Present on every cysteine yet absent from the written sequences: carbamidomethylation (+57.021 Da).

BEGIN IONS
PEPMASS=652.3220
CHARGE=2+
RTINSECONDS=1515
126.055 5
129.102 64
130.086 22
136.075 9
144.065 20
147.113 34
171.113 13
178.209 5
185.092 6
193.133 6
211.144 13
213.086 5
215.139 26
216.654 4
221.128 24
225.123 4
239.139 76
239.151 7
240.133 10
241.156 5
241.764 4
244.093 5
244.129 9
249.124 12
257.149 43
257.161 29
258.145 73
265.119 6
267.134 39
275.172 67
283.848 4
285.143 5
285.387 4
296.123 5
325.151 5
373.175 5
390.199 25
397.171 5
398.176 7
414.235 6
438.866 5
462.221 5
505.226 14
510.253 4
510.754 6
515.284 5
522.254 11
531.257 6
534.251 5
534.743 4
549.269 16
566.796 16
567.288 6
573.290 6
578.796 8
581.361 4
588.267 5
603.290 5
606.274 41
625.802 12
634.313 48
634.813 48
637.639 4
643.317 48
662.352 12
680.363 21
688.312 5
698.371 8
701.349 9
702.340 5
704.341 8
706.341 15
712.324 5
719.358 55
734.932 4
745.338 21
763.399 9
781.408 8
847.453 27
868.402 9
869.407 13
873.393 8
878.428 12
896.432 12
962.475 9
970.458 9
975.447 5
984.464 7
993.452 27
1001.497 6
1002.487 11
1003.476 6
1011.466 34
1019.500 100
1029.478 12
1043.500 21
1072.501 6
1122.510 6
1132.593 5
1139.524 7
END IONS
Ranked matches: {"(+42.01)-ELGDKLTDDQK": "more likely than not"}
Assigned peaks: 1019.500 y_9, 258.145 y_2-NH3, 275.172 y_2, 129.102 y_1-H2O, 719.358 y_6, 643.317 prec-H2O++, 257.149 a_2, 606.274 y_5, 267.134 b_2-H2O, 1011.466 b_9-H2O, 147.113 y_1, 257.161 y_2-H2O, 847.453 y_7, 215.139 int(LT), 390.199 y_3, 130.086 y_1-NH3, 680.363 b_6-H2O, 144.065 a_1, 566.796 y_10++, 505.226 y_4, 171.113 int(LG), 896.432 b_8-H2O, 1029.478 b_9, 1002.487 y_9-NH3, 244.129 int(DK), 962.475 y_8, 701.349 y_6-H2O, 698.371 b_6, 781.408 b_7-H2O, 1139.524 b_10-H2O, 1001.497 y_9-H2O, 414.235 int(LGDK), 510.754 y_9++ 13C, 702.340 y_6-NH3, 1132.593 y_10, 244.093 int(DQ), 285.143 b_2, 588.267 y_5-H2O, 373.175 y_3-NH3, 510.253 y_9++

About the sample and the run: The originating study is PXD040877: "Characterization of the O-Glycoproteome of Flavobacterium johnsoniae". The sample was sourced from Flavobacterium johnsoniae UW101. Experimental condition: strain: UW101; extract: SDS-PAGE gel bands, trypsin digest. The peptides result from digestion with trypsin. Instrument = Orbitrap Fusion Lumos.